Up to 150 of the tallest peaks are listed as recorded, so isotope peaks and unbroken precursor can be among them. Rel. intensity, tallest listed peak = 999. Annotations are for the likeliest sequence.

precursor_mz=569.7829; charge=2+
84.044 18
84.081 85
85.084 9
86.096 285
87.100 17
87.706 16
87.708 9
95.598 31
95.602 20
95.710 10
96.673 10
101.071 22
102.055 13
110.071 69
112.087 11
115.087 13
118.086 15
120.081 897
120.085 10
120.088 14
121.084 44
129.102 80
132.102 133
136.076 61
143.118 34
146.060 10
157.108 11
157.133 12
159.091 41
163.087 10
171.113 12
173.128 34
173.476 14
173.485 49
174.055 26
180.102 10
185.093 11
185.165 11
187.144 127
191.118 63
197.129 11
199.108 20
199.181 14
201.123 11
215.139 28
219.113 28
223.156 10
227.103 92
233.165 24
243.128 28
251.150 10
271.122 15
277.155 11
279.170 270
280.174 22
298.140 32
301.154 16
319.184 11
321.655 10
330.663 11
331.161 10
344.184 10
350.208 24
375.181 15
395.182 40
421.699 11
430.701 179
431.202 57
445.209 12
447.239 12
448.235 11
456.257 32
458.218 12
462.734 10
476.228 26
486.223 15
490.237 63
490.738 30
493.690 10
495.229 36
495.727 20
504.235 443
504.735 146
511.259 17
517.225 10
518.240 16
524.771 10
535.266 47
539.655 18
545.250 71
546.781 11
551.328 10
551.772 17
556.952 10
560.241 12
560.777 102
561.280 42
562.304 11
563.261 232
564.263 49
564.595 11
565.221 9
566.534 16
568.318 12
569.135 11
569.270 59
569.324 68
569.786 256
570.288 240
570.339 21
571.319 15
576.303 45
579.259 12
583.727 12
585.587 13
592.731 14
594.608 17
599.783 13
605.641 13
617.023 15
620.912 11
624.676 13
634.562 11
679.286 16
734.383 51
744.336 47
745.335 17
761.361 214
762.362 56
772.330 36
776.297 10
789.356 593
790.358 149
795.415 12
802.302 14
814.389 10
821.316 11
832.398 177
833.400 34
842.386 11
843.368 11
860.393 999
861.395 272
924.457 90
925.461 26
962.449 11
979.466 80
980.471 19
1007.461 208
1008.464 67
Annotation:
y1+ 132.10
y2+ 279.17
y3+ 350.21
y5+ 576.30
b3+ 375.18
b4+ 476.23
b5+ 563.26
b6++ 330.66
b7+ 789.36
b7++ 395.18
b8+ 860.39
b8++ 430.70
b9+ 1007.46
b9++ 504.24
b2-NH3+ 271.12
b4-H2O+ 458.22
b5-H2O+ 545.25
b6-H2O++ 321.66
b7-NH3+ 772.33
b8-H2O+ 842.39
b8-NH3+ 843.37
b8-H2O++ 421.70
b9-H2O++ 495.23
a4+ 448.24
a5+ 535.27
a7+ 761.36
a8+ 832.40
a9+ 979.47
parent-H2O++ 560.78
parent++ 569.79
internal SP 185.09
internal AF-CO 191.12
internal PE-CO 199.11
internal AF 219.11
internal PE 227.10
internal PEA 298.14
internal PEAF 445.21
immonium E-H2O 84.04
immonium L/I 86.10
immonium E 102.06
immonium R-NH3 112.09
immonium F 120.08
immonium L/I iso1 87.10
immonium F iso1 121.08
y2+ iso1 280.17
b8++ iso1 431.20
b9-H2O++ iso1 495.73
b9++ iso1 504.74
parent-H2O++ iso1 561.28
b5+ iso1 564.26
parent++ iso1 570.29
a7+ iso1 762.36
b7+ iso1 790.36
a8+ iso1 833.40
b8+ iso1 861.40
a9+ iso1 980.47
b9+ iso1 1008.46
ID: RMSTSPEAFL (0.99)
PTMs: none
Theoretical neutral mass: 1137.5488 Da
Matched intensity: 77%
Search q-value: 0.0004
Protein match: DNA-dependent protein kinase catalytic subunit (PRKDC, P78527)
Protein's organism: Homo sapiens
Residues whose order the peaks leave open: R1-S3

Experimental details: In terms of species, the sample is from Homo sapiens. Sample details: run type: fraction series; strain: SK-N-MC expressing HLA-A*02:01; material: cells; health: Ewing sarcoma; treatment: interferon gamma; dose: 100 IU/mL; time: 24 h; extract: HLA class I peptides (bb7.2 immunoprecipitation); fraction: 3. The peptides under study were measured in the absence of a protease digestion step. Mass spectrometer Orbitrap Fusion, fragmentation HCD.